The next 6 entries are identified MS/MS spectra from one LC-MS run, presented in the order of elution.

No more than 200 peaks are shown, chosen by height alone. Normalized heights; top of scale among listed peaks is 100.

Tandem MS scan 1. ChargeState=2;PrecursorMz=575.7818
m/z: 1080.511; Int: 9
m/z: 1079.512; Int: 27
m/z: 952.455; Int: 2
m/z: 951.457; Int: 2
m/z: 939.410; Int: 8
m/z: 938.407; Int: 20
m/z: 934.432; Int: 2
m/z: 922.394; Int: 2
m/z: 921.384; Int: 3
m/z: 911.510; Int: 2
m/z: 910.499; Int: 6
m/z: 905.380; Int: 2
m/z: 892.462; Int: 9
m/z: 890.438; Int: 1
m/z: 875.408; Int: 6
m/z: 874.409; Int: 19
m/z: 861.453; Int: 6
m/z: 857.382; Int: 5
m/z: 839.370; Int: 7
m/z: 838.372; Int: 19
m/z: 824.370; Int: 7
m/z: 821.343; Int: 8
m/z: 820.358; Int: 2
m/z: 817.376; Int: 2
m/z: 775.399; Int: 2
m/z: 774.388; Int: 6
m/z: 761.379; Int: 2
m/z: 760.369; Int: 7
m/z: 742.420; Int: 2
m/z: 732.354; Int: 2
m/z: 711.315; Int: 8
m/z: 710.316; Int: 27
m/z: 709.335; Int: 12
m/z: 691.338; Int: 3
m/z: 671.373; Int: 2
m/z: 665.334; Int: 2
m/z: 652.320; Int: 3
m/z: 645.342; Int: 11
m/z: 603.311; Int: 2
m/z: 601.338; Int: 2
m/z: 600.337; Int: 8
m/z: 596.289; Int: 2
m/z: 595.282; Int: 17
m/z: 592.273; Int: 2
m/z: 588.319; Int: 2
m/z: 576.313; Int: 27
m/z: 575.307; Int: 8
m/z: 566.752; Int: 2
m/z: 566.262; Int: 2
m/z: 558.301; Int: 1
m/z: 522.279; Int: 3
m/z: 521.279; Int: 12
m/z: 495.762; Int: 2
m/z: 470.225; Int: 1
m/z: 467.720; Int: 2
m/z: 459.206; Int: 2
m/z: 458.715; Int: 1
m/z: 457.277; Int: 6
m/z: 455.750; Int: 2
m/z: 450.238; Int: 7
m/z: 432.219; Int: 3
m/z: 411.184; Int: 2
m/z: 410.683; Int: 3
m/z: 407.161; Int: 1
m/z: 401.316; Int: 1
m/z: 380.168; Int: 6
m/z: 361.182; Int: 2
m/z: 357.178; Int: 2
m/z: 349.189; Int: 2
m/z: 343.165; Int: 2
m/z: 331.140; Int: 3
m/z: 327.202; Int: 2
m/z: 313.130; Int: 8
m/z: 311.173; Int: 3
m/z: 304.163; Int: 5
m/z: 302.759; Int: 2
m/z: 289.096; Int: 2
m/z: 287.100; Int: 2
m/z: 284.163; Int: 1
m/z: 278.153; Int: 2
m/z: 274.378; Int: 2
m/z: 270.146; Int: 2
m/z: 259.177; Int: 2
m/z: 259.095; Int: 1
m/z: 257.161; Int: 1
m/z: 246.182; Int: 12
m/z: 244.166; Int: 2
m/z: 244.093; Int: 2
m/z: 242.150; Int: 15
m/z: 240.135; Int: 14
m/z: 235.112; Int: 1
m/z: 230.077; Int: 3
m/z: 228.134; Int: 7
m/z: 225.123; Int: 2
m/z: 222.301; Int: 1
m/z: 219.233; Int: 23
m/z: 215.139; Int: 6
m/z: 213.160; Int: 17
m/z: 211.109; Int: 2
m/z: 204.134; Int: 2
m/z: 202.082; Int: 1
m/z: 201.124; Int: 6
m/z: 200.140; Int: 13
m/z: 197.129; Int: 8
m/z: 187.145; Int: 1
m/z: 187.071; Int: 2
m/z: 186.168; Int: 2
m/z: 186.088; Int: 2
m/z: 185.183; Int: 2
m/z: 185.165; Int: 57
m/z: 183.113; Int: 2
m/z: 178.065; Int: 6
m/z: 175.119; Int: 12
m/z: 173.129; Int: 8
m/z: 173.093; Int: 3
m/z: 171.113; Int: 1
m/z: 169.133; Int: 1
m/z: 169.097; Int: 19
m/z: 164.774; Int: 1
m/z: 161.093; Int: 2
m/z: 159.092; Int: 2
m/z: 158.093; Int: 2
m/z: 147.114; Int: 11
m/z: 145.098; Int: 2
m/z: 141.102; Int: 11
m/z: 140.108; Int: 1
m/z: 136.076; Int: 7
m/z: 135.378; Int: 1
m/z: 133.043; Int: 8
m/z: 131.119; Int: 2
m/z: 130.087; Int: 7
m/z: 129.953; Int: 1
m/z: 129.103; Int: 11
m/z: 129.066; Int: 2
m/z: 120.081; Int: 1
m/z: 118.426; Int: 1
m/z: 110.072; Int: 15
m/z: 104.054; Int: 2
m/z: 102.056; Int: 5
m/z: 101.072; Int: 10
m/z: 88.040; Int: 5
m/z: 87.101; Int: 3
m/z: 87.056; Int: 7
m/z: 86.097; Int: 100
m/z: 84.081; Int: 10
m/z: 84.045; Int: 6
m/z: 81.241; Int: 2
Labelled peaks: 147.114 = y1; 246.182 = y2; 450.238 = y4; 521.279 = y5; 652.320 = y6; 709.335 = y7; 824.370 = y8; 938.407 = y9; 213.160 = b2; 327.202 = b3; 905.380 = b9; 129.103 = y1-H2O; 130.087 = y1-NH3; 457.277 = y5-CH4SO; 588.319 = y6-CH4SO; 645.342 = y7-CH4SO; 760.369 = y8-CH4SO; 874.409 = y9-CH4SO; 921.384 = y9-NH3; 185.165 = a2; 287.100 = internal-NDG; 84.081 = immonium K-NH3; 86.097 = immonium L/I; 87.056 = immonium N; 88.040 = immonium D; 104.054 = immonium M; 87.101 = immonium L/I+i; 186.168 = a2+i; 522.279 = y5+i; 761.379 = y8-CH4SO+i; 875.408 = y9-CH4SO+i; 922.394 = y9-NH3+i; 939.410 = y9+i
What it could be: {"VLNDGMAGM(ox)VK": "99%"}
PTMs: oxidation on M9
Share of listed intensity explained: 41%
Bond coverage: 8 of 10
Residues whose order the peaks leave open: V1-L2, G8-M9

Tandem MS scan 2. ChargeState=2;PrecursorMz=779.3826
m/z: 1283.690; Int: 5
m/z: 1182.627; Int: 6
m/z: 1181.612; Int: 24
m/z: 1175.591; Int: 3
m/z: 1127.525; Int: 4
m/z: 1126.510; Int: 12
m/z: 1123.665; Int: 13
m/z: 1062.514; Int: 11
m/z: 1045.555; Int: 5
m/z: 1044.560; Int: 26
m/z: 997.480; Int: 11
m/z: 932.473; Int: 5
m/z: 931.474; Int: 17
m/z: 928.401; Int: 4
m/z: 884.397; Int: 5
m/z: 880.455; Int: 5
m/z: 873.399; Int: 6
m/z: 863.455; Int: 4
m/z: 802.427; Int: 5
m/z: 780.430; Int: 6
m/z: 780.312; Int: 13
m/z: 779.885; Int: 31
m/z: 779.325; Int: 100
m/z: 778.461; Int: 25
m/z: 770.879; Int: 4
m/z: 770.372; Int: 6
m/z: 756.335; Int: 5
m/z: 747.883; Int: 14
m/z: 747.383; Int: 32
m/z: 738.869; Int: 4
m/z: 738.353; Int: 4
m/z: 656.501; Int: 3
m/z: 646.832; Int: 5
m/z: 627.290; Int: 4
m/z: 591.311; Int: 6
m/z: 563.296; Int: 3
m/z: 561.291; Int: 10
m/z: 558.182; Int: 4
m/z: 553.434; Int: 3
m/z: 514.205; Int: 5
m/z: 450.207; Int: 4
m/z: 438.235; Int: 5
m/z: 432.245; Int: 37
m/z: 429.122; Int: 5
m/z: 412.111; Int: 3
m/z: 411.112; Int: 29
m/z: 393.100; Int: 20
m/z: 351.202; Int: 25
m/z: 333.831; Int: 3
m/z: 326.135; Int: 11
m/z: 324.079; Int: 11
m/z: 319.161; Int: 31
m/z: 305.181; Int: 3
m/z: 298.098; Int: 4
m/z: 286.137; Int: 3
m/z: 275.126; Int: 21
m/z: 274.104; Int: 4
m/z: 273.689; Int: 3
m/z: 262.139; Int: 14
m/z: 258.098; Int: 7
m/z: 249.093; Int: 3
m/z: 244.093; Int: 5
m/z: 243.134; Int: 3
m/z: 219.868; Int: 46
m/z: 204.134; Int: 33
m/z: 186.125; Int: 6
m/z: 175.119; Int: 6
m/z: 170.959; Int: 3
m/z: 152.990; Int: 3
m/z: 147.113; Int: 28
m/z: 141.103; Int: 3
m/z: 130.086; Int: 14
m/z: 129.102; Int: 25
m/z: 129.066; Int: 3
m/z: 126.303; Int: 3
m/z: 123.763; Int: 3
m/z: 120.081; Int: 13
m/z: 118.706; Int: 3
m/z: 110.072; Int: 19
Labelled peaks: 147.113 = y1; 262.139 = y2; 319.161 = y3; 432.245 = y4; 561.291 = y5; 802.427 = y7; 931.474 = y8; 1044.560 = y9; 1181.612 = y10; 591.311 = y10²⁺; 249.093 = b2; 514.205 = b4; 627.290 = b5; 756.335 = b6; 884.397 = b7; 997.480 = b8; 1126.510 = b9; 129.102 = y1-H2O; 130.086 = y1-NH3; 646.832 = y11-NH3²⁺; 450.207 = b4-CH4SO; 563.296 = b5-CH4SO; 747.383 = precursor-CH4SO²⁺; 770.372 = precursor-H2O²⁺; 243.134 = internal-LE; 110.072 = immonium H; 747.883 = precursor-CH4SO²⁺+i; 770.879 = precursor-H2O²⁺+i; 932.473 = y8+i; 1045.555 = y9+i
What it could be: {"M(ox)TQHLEQLELGDK": "99%"}
PTMs: oxidation on M1
Share of listed intensity explained: 42%
Bond coverage: 11 of 12
Residues whose order the peaks leave open: M1-T2

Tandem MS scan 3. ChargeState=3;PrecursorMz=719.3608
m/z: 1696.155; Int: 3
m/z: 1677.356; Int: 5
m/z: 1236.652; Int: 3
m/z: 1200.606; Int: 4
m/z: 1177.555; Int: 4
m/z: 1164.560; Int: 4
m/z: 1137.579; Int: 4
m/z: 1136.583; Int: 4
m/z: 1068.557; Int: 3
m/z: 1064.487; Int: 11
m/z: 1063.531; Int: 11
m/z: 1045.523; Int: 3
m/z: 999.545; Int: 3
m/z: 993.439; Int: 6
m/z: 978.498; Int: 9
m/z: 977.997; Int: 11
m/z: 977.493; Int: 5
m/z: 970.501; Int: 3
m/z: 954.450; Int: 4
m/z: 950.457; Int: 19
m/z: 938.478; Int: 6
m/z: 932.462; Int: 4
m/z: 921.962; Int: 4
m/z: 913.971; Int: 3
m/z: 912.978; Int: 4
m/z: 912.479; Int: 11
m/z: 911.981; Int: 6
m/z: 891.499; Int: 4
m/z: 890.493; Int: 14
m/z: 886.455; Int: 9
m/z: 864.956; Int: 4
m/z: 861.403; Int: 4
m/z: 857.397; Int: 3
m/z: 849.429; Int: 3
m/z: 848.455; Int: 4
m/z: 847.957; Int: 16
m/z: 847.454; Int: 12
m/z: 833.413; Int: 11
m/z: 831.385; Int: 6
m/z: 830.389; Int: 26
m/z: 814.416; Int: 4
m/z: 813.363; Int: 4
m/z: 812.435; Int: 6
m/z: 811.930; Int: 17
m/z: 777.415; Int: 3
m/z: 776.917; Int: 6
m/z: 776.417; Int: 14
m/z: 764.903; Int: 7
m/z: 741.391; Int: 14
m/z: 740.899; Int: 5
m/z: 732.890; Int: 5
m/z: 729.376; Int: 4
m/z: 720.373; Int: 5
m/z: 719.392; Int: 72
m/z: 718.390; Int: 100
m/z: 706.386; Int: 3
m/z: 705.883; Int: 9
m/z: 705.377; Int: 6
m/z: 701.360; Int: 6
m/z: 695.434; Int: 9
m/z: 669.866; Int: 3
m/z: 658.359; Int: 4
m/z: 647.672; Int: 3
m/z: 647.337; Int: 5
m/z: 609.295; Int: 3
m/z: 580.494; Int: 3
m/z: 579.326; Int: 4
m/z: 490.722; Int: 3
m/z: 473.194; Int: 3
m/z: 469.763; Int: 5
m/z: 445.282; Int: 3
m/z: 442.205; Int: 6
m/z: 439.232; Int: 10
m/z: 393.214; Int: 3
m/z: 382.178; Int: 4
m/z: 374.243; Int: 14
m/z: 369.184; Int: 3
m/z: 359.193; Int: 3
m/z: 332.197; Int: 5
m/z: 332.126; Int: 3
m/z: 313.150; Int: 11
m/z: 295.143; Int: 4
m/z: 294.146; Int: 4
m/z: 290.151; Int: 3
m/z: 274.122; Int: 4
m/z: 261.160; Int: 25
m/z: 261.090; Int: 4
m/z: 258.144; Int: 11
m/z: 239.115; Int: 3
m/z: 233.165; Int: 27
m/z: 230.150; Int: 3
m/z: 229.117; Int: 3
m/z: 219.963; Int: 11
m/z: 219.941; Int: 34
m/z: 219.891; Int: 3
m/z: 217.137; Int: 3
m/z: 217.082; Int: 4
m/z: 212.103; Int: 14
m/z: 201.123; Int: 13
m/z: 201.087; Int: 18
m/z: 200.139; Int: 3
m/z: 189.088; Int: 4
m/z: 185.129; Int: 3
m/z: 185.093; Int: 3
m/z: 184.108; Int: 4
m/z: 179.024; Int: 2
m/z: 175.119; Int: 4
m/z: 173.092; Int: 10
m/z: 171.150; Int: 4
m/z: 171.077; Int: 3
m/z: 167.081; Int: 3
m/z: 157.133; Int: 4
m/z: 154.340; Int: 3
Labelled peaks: 294.146 = y2; 393.214 = y3; 849.429 = y8; 950.457 = y9; 1063.531 = y10; 1200.606 = y11; 729.376 = y14²⁺; 764.903 = y15²⁺; 814.416 = y16²⁺; 864.956 = y17²⁺; 921.962 = y18²⁺; 970.501 = y19²⁺; 647.337 = y19³⁺; 217.082 = b2; 230.150 = y2-CH4SO; 932.462 = y9-H2O; 999.545 = y10-CH4SO; 1045.523 = y10-H2O; 732.890 = y15-CH4SO²⁺; 938.478 = b10-H2O; 189.088 = a2; 647.672 = y19³⁺+i
What it could be: {"TDPNTVAGSLHITGNLGDVM(ox)K": "90%"}
PTMs: oxidation on M20
Share of listed intensity explained: 12%
Bond coverage: 12 of 20
Residues whose order the peaks leave open: T1-D2, G8-L10, G14-D18, M20-K21

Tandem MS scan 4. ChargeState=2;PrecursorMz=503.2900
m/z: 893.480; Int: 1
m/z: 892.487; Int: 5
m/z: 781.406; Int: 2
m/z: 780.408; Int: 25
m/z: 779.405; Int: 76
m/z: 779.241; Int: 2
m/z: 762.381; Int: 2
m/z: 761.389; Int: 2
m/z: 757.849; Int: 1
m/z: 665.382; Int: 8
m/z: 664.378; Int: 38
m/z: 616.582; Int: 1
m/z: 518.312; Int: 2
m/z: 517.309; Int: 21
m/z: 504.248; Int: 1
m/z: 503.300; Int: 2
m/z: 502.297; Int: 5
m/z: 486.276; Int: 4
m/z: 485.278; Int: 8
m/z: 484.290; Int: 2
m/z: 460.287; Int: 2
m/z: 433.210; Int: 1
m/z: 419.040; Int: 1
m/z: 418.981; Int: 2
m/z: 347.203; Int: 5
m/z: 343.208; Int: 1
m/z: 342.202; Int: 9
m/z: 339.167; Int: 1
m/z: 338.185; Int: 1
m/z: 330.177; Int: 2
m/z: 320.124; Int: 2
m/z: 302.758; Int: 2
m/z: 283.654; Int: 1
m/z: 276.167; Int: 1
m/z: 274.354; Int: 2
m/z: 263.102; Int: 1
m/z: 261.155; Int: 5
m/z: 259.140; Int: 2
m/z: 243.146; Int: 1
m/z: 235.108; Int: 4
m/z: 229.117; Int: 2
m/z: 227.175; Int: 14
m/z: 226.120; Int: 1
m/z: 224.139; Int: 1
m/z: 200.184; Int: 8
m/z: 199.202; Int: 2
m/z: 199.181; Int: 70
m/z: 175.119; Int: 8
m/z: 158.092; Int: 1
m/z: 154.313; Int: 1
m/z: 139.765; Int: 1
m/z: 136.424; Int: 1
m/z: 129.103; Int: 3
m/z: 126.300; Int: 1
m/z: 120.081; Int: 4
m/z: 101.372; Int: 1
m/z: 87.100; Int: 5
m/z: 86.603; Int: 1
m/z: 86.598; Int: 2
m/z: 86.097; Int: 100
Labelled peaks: 175.119 = y1; 276.167 = y2; 347.203 = y3; 460.287 = y4; 517.309 = y5; 664.378 = y6; 779.405 = y7; 892.487 = y8; 227.175 = b2; 342.202 = b3; 158.092 = y1-NH3; 259.140 = y2-NH3; 330.177 = y3-NH3; 761.389 = y7-H2O; 762.381 = y7-NH3; 199.181 = a2; 229.117 = internal-ID; 235.108 = internal-DF-CO; 263.102 = internal-DF; 320.124 = internal-DFG; 433.210 = internal-IDFG; 86.097 = immonium L/I; 120.081 = immonium F; 87.100 = immonium L/I+i; 200.184 = a2+i; 343.208 = b3+i; 518.312 = y5+i; 665.382 = y6+i; 780.408 = y7+i; 781.406 = y7+2i
What it could be: {"LIDFGLATR": "99%"}
PTMs: none
Share of listed intensity explained: 88%
Bond coverage: 8 of 8
Residues whose order the peaks leave open: none

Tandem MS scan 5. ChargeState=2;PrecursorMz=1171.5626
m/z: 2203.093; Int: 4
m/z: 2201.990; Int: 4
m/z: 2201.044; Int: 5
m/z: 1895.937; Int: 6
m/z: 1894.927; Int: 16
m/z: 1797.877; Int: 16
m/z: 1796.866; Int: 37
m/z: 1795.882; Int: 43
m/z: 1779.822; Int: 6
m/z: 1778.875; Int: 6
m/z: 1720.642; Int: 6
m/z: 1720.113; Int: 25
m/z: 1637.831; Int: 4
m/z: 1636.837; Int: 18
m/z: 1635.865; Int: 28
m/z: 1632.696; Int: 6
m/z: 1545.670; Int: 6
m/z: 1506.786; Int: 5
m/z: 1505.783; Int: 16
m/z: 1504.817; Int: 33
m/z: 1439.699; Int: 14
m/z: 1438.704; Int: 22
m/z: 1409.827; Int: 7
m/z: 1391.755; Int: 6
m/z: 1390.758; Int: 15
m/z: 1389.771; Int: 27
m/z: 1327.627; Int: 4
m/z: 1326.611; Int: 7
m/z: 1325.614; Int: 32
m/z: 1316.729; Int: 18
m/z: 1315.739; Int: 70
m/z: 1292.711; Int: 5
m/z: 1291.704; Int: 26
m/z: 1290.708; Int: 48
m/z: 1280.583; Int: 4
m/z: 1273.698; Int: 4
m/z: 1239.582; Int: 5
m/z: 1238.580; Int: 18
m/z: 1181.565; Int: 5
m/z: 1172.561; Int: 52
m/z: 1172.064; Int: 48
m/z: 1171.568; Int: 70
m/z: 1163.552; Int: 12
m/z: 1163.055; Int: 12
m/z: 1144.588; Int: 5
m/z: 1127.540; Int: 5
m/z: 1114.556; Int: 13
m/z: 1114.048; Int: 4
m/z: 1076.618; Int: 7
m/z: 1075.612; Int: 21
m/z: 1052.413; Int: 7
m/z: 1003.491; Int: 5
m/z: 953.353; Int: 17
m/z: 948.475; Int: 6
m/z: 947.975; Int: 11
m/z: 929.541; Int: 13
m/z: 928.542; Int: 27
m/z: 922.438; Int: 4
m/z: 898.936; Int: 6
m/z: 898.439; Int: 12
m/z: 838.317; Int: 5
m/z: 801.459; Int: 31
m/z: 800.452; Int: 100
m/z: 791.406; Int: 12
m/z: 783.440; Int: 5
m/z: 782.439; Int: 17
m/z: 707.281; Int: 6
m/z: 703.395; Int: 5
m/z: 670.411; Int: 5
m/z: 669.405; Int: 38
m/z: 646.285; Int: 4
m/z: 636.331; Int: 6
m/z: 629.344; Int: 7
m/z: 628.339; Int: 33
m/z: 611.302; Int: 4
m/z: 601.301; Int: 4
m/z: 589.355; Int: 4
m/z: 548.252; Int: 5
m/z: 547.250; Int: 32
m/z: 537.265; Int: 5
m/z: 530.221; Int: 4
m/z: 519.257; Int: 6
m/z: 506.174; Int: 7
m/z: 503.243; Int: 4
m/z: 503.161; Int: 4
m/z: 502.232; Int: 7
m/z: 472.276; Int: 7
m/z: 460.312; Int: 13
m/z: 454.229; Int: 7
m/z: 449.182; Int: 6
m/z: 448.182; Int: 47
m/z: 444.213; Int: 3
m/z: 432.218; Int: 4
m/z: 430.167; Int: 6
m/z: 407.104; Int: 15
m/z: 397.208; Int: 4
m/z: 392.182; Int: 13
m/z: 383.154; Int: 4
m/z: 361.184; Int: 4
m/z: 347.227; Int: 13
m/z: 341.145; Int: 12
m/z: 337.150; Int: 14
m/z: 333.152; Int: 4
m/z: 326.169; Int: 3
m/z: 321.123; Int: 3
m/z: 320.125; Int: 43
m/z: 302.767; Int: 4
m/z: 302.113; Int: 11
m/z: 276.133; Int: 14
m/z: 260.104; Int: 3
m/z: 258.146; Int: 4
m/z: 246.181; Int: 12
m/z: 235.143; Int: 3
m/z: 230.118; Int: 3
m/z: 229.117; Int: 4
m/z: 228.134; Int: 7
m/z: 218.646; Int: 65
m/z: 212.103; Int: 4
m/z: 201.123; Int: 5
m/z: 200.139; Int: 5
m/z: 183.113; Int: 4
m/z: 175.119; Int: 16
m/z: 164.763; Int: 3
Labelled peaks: 246.181 = y2; 347.227 = y3; 460.312 = y4; 589.355 = y5; 703.395 = y6; 800.452 = y7; 928.542 = y8; 1075.612 = y9; 1290.708 = y11; 1389.771 = y12; 1504.817 = y13; 1795.882 = y15; 898.439 = y15²⁺; 1894.927 = y16; 947.975 = y16²⁺; 1114.048 = y19²⁺; 320.125 = b3; 448.182 = b4; 547.250 = b5; 707.281 = b6; 838.317 = b7; 953.353 = b8; 1052.413 = b9; 782.439 = y7-H2O; 1003.491 = y17-NH3²⁺; 302.113 = b3-H2O; 430.167 = b4-H2O; 530.221 = b5-NH3; 519.257 = a5; 1163.055 = precursor-NH3²⁺; 1171.568 = precursor²⁺; 183.113 = internal-TV-H2O; 200.139 = internal-QV-CO; 201.123 = internal-TV; 212.103 = internal-PN; 228.134 = internal-QV; 260.104 = internal-VC(cam); 276.133 = internal-FQ; 341.145 = internal-PNE; 407.104 = internal-C(cam)MD; 454.229 = internal-PNEL; 506.174 = internal-VC(cam)MD; 449.182 = b4+i; 548.252 = b5+i; 783.440 = y7-H2O+i; 801.459 = y7+i; 898.936 = y15²⁺+i; 929.541 = y8+i; 948.475 = y16²⁺+i; 1076.618 = y9+i; 1163.552 = precursor-NH3²⁺+i; 1172.064 = precursor²⁺+i; 1172.561 = precursor²⁺+2i; 1291.704 = y11+i; 1292.711 = y11+2i; 1895.937 = y16+i
What it could be: {"DGFQVC(cam)MDVSQFKPNELTVK": "99%"}
PTMs: carbamidomethylation on C6
Share of listed intensity explained: 57%
Bond coverage: 16 of 19
Residues whose order the peaks leave open: G2-F3, S10-Q11, V19-K20

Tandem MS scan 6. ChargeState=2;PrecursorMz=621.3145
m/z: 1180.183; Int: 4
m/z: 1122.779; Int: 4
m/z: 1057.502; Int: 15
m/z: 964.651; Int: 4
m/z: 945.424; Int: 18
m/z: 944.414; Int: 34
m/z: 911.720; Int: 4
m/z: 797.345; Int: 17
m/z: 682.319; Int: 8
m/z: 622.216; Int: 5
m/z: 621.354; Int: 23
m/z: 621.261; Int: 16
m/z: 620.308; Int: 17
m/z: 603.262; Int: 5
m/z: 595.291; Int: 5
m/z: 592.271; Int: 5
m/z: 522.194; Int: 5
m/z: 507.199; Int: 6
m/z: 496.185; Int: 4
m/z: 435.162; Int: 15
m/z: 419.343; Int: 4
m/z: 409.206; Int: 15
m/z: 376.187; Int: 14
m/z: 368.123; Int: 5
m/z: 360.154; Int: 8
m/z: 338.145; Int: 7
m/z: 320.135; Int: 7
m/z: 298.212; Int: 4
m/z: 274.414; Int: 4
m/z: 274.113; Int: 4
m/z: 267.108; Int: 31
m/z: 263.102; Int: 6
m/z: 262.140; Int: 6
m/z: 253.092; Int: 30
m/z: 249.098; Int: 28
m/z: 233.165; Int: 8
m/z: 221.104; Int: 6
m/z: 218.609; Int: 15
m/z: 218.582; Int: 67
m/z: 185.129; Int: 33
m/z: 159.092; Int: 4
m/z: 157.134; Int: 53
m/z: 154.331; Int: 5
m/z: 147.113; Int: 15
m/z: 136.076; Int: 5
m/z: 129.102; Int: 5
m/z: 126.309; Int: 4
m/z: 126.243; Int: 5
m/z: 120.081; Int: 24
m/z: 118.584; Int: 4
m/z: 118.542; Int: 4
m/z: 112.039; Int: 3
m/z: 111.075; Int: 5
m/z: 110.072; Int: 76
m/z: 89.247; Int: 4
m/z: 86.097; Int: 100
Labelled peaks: 147.113 = y1; 262.140 = y2; 409.206 = y3; 595.291 = y4; 682.319 = y5; 797.345 = y6; 944.414 = y7; 1057.502 = y8; 185.129 = b2; 298.212 = b3; 129.102 = y1-H2O; 157.134 = a2; 263.102 = internal-FD; 376.187 = internal-IFD; 86.097 = immonium L/I; 120.081 = immonium F; 159.092 = immonium W; 945.424 = y7+i
What it could be: {"ALIFDSWFDK": "99%"}
PTMs: none
Share of listed intensity explained: 45%
Bond coverage: 8 of 9
Residues whose order the peaks leave open: A1-L2

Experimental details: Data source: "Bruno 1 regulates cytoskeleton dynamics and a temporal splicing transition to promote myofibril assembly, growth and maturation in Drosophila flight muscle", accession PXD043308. The sample material stems from Drosophila melanogaster. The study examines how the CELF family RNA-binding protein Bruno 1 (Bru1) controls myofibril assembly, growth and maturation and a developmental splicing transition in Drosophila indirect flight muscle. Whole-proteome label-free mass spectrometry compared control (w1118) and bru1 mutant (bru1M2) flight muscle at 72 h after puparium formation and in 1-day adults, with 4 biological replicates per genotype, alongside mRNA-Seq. Proteolytic enzyme: trypsin. Data were collected with HCD fragmentation on Q Exactive HF.